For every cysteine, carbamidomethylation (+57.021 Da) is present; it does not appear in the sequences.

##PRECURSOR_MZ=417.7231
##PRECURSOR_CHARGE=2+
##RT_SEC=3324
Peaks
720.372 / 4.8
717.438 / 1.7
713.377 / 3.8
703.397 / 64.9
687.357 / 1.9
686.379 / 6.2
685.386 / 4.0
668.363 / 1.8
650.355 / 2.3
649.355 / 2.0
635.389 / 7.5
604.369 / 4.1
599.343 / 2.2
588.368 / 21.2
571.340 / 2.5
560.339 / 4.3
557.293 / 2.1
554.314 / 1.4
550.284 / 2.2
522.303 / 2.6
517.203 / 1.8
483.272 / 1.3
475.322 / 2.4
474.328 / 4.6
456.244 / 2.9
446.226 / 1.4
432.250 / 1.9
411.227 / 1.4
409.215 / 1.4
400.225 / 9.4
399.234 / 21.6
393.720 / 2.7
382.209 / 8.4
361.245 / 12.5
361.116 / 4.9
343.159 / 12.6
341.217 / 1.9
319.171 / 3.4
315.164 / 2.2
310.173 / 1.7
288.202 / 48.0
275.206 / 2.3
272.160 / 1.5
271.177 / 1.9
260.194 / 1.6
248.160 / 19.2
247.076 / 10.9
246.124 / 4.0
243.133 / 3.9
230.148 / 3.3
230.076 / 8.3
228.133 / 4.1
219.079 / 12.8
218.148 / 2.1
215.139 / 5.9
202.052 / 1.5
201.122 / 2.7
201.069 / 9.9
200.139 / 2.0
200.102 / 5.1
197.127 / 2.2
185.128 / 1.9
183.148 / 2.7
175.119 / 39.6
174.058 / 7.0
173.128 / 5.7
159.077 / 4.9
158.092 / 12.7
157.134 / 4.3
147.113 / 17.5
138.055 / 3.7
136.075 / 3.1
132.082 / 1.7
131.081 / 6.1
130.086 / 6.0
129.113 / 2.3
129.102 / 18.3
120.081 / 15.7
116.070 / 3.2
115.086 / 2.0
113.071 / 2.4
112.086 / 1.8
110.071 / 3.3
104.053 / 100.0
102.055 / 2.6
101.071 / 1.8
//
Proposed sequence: MDNLLTK
Match probability: 99%
Mods: none
Molecular formula: C35H63N9O12S
Calculated mass: 833.4317 Da
Share of listed intensity explained: 51%
Order not fixed by the main ion series: none
Assignments: 104.053 -> Imm-M; 703.397 -> y6+; 588.368 -> y5+; 248.160 -> y2+; 129.102 -> y1-H2O+; 147.113 -> y1+; 219.079 -> a2+; 343.159 -> int DNL; 361.245 -> y3+; 247.076 -> b2+; 230.076 -> int DN; 130.086 -> y1-NH3+; 215.139 -> int LT; 361.116 -> b3+; 474.328 -> y4+; 228.133 -> int NL; 685.386 -> y6-H2O+; 230.148 -> y2-H2O+; 456.244 -> int DNLL; 571.340 -> y5-NH3+; 197.127 -> int LT-H2O; 200.139 -> int NL-CO; 341.217 -> int NLL

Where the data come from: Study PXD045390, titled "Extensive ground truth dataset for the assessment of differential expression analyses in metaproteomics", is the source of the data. enzyme=trypsin. The fragmentation method was HCD, and the measurements were made on Orbitrap Exploris 480.